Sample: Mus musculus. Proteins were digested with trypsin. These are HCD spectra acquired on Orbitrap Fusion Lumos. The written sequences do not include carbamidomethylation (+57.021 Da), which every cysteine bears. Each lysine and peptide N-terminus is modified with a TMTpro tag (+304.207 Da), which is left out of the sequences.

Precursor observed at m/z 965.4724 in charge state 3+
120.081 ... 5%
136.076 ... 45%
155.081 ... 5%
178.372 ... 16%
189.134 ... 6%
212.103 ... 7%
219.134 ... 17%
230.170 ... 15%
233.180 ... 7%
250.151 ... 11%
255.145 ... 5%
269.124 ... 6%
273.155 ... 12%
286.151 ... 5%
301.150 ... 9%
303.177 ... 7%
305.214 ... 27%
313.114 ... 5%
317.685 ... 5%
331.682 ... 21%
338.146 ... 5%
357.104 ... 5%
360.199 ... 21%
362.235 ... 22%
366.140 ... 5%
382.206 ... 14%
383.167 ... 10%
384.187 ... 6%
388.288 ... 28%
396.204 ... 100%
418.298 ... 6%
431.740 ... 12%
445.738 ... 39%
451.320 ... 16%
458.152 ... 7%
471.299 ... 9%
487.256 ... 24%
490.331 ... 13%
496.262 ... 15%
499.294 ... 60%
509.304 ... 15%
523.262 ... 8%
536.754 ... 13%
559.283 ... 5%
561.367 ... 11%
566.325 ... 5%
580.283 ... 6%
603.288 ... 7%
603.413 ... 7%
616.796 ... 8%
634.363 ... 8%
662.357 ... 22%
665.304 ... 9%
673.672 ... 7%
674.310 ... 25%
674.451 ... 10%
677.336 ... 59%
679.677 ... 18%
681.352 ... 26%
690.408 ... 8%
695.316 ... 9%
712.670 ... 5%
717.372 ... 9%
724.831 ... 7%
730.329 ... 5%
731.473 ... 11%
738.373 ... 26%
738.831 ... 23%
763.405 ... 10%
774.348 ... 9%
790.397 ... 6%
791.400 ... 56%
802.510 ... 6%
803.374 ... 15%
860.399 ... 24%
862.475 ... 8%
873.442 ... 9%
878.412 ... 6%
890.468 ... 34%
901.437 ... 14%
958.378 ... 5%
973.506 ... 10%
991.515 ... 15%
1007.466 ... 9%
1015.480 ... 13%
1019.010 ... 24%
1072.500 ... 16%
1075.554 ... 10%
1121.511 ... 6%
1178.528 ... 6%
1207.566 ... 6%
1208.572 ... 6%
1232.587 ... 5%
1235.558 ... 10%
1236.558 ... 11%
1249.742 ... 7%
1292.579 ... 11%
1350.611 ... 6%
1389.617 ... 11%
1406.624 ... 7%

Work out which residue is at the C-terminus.
L/I = leucine or isoleucine.

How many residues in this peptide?
Number of residues: 22.

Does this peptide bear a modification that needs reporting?
Affirmative: phosphorylation on S8.

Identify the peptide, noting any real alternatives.
GHYEVTGS[+79.9663]DDEAGKLQGSGVSL
ID confidence: 95%

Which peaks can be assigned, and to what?
136.076,imm Y
219.134,y2
250.151,b2^2+
301.150,internal-GSGV
305.214,tag ion
331.682,b3^2+
362.235,b1
396.204,b4^2+
445.738,b5^2+
471.299,a2
487.256,b6-H2O^2+
490.331,internal-GK
496.262,b6^2+
499.294,b2
559.283,b8-H3PO4^2+
561.367,internal-AGK
603.413,internal-GKL
616.796,b9-H3PO4^2+
634.363,a3
662.357,b3
674.310,b10-H3PO4^2+
674.451,internal-KLQ
690.408,internal-EAGK
731.473,internal-GKLQ
738.831,b11-H3PO4^2+
763.405,a4
774.348,b12-H3PO4^2+
791.400,b4
862.475,a5
890.468,b5
973.506,b6-H2O
991.515,b6
1019.010,b14-H3PO4^2+
1075.554,b15-H3PO4^2+
1208.572,b17-NH3^2+
1232.587,b9-H3PO4
1249.742,y10

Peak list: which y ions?
y2 and y10.

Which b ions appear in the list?
b1, b2, b3, b4, b5 and b6.